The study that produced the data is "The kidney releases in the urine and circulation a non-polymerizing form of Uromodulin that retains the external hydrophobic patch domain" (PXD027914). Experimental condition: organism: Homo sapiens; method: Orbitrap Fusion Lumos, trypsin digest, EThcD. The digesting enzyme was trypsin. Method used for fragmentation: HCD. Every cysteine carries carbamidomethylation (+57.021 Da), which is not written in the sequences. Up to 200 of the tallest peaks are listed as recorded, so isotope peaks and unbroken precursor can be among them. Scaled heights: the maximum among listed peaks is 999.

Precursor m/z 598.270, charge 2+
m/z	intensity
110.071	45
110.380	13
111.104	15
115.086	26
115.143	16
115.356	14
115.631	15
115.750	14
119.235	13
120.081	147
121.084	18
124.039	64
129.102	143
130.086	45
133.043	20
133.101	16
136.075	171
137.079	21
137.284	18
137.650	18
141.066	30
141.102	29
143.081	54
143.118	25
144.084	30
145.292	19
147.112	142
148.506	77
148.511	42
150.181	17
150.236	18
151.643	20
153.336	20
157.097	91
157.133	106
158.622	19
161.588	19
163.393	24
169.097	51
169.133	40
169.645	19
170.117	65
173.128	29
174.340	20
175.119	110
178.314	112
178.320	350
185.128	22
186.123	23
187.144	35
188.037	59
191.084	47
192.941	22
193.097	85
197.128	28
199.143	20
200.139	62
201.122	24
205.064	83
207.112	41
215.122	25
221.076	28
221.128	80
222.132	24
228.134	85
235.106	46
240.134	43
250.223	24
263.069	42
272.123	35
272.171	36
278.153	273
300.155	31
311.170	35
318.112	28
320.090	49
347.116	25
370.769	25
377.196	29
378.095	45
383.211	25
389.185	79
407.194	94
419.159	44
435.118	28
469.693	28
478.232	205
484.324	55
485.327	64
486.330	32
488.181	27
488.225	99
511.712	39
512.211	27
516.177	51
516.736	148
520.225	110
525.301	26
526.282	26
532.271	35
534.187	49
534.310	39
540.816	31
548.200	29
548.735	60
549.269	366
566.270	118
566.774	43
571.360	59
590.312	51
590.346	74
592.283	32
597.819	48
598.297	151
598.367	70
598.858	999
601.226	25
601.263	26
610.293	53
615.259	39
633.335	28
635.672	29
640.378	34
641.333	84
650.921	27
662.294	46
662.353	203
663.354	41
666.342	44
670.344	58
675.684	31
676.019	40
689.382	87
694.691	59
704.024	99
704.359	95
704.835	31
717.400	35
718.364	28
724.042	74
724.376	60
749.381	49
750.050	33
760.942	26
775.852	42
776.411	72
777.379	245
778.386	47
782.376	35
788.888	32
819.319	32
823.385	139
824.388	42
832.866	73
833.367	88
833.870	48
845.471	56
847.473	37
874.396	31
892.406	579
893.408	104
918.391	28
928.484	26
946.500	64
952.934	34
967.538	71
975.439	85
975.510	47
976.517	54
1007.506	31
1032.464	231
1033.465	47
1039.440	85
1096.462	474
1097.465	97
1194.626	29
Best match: VGM[+15.9949]DDLAAEMK - 99%
Formula: C48H82N12O19S2
Theoretical neutral mass: 1194.5261 Da
Matched intensity: 39%
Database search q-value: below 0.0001
Order not shown by the fragments: none
Annotated peaks: [(147.112, "y1"), (278.153, "y2"), (407.194, "y3"), (478.232, "y4"), (549.269, "y5"), (662.353, "y6"), (777.379, "y7"), (892.406, "y8"), (1039.440, "y9"), (520.225, "y9++"), (1096.462, "y10"), (548.735, "y10++"), (157.097, "b2"), (419.159, "b4"), (534.187, "b5"), (918.391, "b9"), (130.086, "y1-NH3"), (389.185, "y3-H2O"), (874.396, "y8-H2O"), (975.439, "y9-CH4SO"), (488.225, "y9-CH4SO++"), (511.712, "y9-NH3++"), (1032.464, "y10-CH4SO"), (516.736, "y10-CH4SO++"), (240.134, "b3-CH4SO"), (516.177, "b5-H2O"), (129.102, "a2"), (566.270, "precursor-CH4SO++"), (272.123, "internal AAE"), (300.155, "internal DLA"), (320.090, "internal GM[+15.9949]D"), (378.095, "internal M[+15.9949]DD"), (435.118, "internal GM[+15.9949]DD"), (512.211, "y9-NH3++ M+1"), (566.774, "precursor-CH4SO++ M+1"), (663.354, "y6 M+1"), (778.386, "y7 M+1"), (893.408, "y8 M+1"), (1033.465, "y10-CH4SO M+1"), (1097.465, "y10 M+1")]